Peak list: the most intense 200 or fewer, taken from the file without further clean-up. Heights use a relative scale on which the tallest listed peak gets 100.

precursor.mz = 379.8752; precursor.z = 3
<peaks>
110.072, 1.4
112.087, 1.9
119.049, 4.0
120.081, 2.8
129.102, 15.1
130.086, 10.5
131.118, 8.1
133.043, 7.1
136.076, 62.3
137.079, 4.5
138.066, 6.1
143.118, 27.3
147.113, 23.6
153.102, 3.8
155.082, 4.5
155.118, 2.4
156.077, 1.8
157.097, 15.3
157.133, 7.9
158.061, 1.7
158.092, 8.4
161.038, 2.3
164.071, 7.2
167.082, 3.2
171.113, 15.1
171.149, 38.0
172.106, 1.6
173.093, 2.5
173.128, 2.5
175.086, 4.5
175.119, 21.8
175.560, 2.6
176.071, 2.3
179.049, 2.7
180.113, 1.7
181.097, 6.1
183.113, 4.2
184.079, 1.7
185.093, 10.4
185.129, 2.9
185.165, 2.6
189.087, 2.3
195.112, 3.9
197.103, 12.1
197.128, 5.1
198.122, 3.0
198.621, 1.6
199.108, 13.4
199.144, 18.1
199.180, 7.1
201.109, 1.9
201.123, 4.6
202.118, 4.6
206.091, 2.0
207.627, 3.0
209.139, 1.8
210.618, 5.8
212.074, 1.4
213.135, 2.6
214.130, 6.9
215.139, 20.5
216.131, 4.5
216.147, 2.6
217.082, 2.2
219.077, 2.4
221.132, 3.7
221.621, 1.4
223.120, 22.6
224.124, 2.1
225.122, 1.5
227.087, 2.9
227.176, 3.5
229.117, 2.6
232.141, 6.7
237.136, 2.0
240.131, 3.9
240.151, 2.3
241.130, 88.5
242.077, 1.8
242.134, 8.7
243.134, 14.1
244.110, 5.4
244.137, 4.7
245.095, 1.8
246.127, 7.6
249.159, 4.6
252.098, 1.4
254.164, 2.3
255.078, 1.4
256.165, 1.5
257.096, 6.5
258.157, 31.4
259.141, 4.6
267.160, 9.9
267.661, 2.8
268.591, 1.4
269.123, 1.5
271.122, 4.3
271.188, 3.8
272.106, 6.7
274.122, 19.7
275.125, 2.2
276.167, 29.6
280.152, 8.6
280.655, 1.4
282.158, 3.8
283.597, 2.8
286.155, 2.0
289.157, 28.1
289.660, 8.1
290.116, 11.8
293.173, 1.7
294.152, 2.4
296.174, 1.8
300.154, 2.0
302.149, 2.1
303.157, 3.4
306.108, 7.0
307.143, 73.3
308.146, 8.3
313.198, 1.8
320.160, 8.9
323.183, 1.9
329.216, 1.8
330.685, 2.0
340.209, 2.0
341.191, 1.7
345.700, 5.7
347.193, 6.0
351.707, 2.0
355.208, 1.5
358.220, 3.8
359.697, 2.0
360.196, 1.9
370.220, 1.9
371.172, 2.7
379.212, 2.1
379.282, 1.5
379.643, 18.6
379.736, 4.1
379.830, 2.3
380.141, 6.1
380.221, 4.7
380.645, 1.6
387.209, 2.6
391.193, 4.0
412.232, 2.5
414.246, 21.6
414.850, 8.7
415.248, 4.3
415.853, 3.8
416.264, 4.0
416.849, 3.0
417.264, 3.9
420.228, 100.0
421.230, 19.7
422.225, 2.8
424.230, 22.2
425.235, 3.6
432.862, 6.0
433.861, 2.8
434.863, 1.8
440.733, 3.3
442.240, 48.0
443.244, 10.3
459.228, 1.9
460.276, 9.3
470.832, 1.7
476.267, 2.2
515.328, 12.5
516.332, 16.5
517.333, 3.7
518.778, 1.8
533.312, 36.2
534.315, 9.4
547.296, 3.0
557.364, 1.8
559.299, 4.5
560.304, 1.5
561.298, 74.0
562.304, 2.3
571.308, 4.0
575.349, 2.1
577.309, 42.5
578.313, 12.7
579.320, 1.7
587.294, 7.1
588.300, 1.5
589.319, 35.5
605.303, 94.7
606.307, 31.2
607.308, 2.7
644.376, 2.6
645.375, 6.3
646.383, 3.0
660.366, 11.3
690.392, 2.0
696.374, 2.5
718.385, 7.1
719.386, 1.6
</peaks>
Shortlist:
1. TRPSYILC[+57.0215]K (0.99)
Mods: carbamidomethylation on C8
Theoretical neutral mass: 1136.6012 Da
Precursor error: +2.2 ppm
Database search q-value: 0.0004
Measured neutral mass: 1136.604 Da
Order taken from the database: none
Ion assignments:
R-NH3 immonium	112.087
y1-H2O	129.102
y1-NH3	130.086
C(cam) immonium	133.043
Y immonium	136.076
Y immonium M+1	137.079
y1	147.113
internal PS-CO	157.097
internal PS-H2O	167.082
internal PS	185.093
internal IL-CO	199.180
y3²⁺	210.618
b4²⁺	221.621
internal IL	227.176
b2-NH3	241.130
b2-NH3 M+1	242.134
internal LC[+57.0215]-CO	246.127
b2	258.157
y4²⁺	267.160
y4²⁺ M+1	267.661
internal LC[+57.0215]	274.122
internal LC[+57.0215] M+1	275.125
y2-NH3	290.116
b5-H2O²⁺	294.152
b5²⁺	303.157
y2	307.143
y2 M+1	308.146
internal RPS-H2O	323.183
internal RPS	341.191
b3	355.208
b6²⁺	359.697
internal ILC[+57.0215]	387.209
a4	414.246
a4 M+1	415.248
y3	420.228
y3 M+1	421.230
b4-H2O	424.230
b4-H2O M+1	425.235
y7²⁺	440.733
b4	442.240
b4 M+1	443.244
y8²⁺	518.778
y4	533.312
y4 M+1	534.315
a5	577.309
a5 M+1	578.313
a5 M+2	579.320
b5-H2O	587.294
b5-H2O M+1	588.300
b5	605.303
b5 M+1	606.307
b5 M+2	607.308
a6	690.392
y5	696.374
b6	718.385
b6 M+1	719.386

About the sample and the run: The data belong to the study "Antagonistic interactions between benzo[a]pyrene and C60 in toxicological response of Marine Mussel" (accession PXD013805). The sample originates from Mytilus galloprovincialis. The enzyme used for digestion was trypsin. MS instrument: LTQ Orbitrap Velos.